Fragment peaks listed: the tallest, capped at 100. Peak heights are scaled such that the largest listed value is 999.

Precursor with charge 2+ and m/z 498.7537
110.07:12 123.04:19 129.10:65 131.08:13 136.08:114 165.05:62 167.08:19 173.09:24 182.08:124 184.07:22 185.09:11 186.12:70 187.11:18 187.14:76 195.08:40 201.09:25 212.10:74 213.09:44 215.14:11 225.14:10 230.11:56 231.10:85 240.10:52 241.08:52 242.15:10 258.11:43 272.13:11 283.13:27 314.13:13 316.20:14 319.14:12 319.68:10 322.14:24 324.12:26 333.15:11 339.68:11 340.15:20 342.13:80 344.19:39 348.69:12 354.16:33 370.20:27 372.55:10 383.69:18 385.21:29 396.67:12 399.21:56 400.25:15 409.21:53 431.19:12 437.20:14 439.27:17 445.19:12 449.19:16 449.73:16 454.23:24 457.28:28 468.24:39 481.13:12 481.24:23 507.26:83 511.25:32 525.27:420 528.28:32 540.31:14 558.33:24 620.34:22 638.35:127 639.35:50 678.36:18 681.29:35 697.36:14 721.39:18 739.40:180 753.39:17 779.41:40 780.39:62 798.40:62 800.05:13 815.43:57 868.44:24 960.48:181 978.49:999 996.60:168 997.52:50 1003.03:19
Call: QETLGKGTY
Confidence: 99%
Calculated mass: 995.4924 Da
Precursor mass error: +0.5 ppm
Matched intensity: 41%
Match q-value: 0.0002
Observed mass: 995.493 Da
Order not shown by the fragments: none
Annotation: 136.08: immonium Y, 182.08: y1, 230.11: a2, 240.10: b2-18, 241.08: b2-17, 258.11: b2, 283.13: y2, 319.68: y6^2, 322.14: y3-18, 340.15: y3, 342.13: b3-17, 344.19: internal-GKGT, 348.69: b7-18^2, 370.20: y7^2, 399.21: b8-18^2, 400.25: internal-TLGK, 454.23: b4-18, 468.24: y4, 507.26: y5-18, 511.25: b5-18, 525.27: y5, 620.34: y6-18, 638.35: y6, 639.35: b6-18, 697.36: b7-17, 721.39: y7-18, 739.40: y7, 798.40: b8-17, 815.43: b8, 868.44: y8

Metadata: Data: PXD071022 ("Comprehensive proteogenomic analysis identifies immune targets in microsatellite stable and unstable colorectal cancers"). Biological source: Homo sapiens. Measurement was carried out with no protease digestion. Measured on Orbitrap Ascend.